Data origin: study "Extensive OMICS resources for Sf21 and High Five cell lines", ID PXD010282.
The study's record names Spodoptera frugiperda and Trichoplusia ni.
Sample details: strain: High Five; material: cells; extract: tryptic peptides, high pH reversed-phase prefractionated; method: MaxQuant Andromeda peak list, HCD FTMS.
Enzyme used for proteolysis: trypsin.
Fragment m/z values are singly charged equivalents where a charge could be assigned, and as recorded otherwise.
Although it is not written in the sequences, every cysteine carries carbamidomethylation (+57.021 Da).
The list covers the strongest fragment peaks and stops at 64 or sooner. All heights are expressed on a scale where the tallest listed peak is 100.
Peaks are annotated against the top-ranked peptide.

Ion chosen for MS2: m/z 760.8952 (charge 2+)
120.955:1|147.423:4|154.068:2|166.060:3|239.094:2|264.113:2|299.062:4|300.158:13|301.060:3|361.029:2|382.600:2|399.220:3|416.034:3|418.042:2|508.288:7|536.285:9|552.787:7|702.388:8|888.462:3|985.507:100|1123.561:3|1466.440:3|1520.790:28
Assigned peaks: 702.388 y8+, 888.462 y10+ +AD, 985.507 y11+ +P, 300.158 b3+ +AID, 399.220 b4+ +V, 536.285 b5+ +H, 552.787 y12-H2O++, 508.288 a5+, 1520.790 precursor+
Call: AIDVHPADTAAAAAAR
Probability correct: 90%
Alternative assignments: n/a
Calculated monoisotopic mass: 1519.7743 Da; Intensity explained: 83%; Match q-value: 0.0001